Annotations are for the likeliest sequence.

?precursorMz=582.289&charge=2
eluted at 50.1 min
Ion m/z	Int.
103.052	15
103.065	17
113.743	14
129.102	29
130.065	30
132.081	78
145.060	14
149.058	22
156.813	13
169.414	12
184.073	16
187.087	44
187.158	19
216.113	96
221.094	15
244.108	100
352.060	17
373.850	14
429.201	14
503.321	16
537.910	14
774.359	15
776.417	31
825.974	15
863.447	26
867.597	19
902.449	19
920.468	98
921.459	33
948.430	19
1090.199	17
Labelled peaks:
y4	503.321
y7	776.417
y8	863.447
y9	920.468
b2	244.108
y1-H2O	129.102
a2	216.113
int(GS)	145.060
Proposed peptide: GWGSGSEDKLK (prob. 0.90)
Chemical formula: C50H78N14O18
Intensity explained: 46%
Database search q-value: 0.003
Neutral mass: 1162.563 Da
Residues whose order the peaks leave open: G1-W2, G5-E7, D8-K11

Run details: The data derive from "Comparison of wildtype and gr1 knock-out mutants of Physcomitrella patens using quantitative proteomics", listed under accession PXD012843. Biological source: Physcomitrium patens. The sample: material: protonema; treatment: low light; mixed genotypes: wild type background (plastid roGFP2 sensor line) and gr1 knockout. Peptides were generated by digestion with trypsin. MS/MS on Q Exactive, fragmentation by HCD.